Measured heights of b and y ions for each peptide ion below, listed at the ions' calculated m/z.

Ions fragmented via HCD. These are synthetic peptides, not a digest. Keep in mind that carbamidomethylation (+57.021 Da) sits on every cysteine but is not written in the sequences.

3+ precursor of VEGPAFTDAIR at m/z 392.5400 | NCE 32
175.119 53 [y(1)]
229.118 35 [b(2)]
286.140 6 [b(3)]
288.203 19 [y(2)]
359.240 100 [y(3)]
383.193 3 [b(4)]
454.230 2 [b(5)]
474.267 31 [y(4)]
575.315 17 [y(5)]
601.298 6 [b(6)]
722.383 5 [y(6)]
793.420 4 [y(7)]

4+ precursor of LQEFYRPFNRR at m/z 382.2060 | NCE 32
175.119 100 [y(1)]
242.150 9 [b(2)]
336.854 8 [y(7)(3+)]
345.196 56 [y(5)(2+)]
385.877 40 [y(8)(3+)]
428.891 44 [y(9)(3+)]
451.235 15 [b(10)(3+)]
471.578 8 [y(10)(3+)]
504.778 22 [y(7)(2+)]
578.312 35 [y(8)(2+)]
642.833 13 [y(9)(2+)]
689.384 8 [y(5)]

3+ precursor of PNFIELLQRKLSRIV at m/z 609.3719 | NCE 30
118.086 5 [y(1)]
212.103 56 [b(2)]
359.171 20 [b(3)]
556.867 8 [y(9)(2+)]
613.409 19 [y(10)(2+)]
677.930 77 [y(11)(2+)]
734.472 58 [y(12)(2+)]
808.006 100 [y(13)(2+)]
865.028 82 [y(14)(2+)]

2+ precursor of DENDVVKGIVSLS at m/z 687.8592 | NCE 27
106.050 17 [y(1)]
219.134 100 [y(2)]
245.077 63 [b(2)]
306.166 52 [y(3)]
359.120 22 [b(3)]
405.234 26 [y(4)]
429.204 3 [b(8)(2+)]
474.147 79 [b(4)]
485.746 25 [b(9)(2+)]
535.280 25 [b(10)(2+)]
565.824 2 [y(11)(2+)]
573.215 79 [b(5)]
575.340 5 [y(6)]
578.796 58 [b(11)(2+)]
635.338 9 [b(12)(2+)]
672.284 69 [b(6)]
703.435 48 [y(7)]
800.378 6 [b(7)]
802.503 69 [y(8)]
857.400 27 [b(8)]
901.572 21 [y(9)]
970.484 81 [b(9)]
1016.599 14 [y(10)]
1069.552 86 [b(10)]
1130.642 16 [y(11)]
1156.584 76 [b(11)]
1269.668 5 [b(12)]

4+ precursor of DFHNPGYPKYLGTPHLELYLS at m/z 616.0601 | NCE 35
106.050 52 [y(1)]
110.071 16 [imm(H)]
219.134 11 [y(2)]
263.103 2 [b(2)]
334.643 1 [b(6)(2+)]
400.162 18 [b(3)]
464.701 1 [b(8)(2+)]
514.204 21 [b(4)]
528.749 1 [b(9)(2+)]
544.299 1 [y(14)(3+)]
575.611 27 [b(15)(3+)]
610.280 5 [b(10)(2+)]
613.306 13 [b(16)(3+)]
656.320 100 [b(17)(3+)]
666.822 3 [b(11)(2+)]
668.279 4 [b(6)]
694.014 30 [b(18)(3+)]
695.333 2 [b(12)(2+)]
733.713 1 [y(19)(3+)]
745.857 4 [b(13)(2+)]
794.383 2 [b(14)(2+)]
831.342 14 [b(7)]
862.913 4 [b(15)(2+)]
919.455 1 [b(16)(2+)]
983.976 5 [b(17)(2+)]
1031.536 1 [y(18)(2+)]
1040.518 3 [b(18)(2+)]
1056.490 1 [b(9)]
1122.050 1 [b(19)(2+)]

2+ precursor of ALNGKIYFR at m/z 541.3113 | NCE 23
175.119 8 [y(1)]
185.128 19 [b(2)]
299.171 11 [b(3)]
322.187 3 [y(2)]
356.193 11 [b(4)]
392.229 3 [y(6)(2+)]
449.251 100 [y(7)(2+)]
484.288 10 [b(5)]
485.251 19 [y(3)]
505.793 19 [y(8)(2+)]
597.372 11 [b(6)]
598.335 40 [y(4)]
726.430 11 [y(5)]
760.435 4 [b(7)]
783.451 32 [y(6)]
897.494 46 [y(7)]
907.504 5 [b(8)]

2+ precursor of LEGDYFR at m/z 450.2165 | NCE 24
175.119 4 [y(1)]
243.134 46 [b(2)]
300.155 3 [b(3)]
322.187 4 [y(2)]
393.674 1 [y(6)(2+)]
415.182 2 [b(4)]
485.251 9 [y(3)]
600.278 4 [y(4)]
657.299 100 [y(5)]
786.342 31 [y(6)]

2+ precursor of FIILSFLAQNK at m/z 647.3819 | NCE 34
147.113 18 [y(1)]
261.156 100 [y(2)]
261.160 100 [b(2)]
374.244 20 [b(3)]
389.214 13 [y(3)]
460.251 30 [y(4)]
573.336 10 [y(5)]
720.404 22 [y(6)]
807.436 49 [y(7)]
920.520 39 [y(8)]
1033.604 35 [y(9)]
1033.608 35 [b(9)]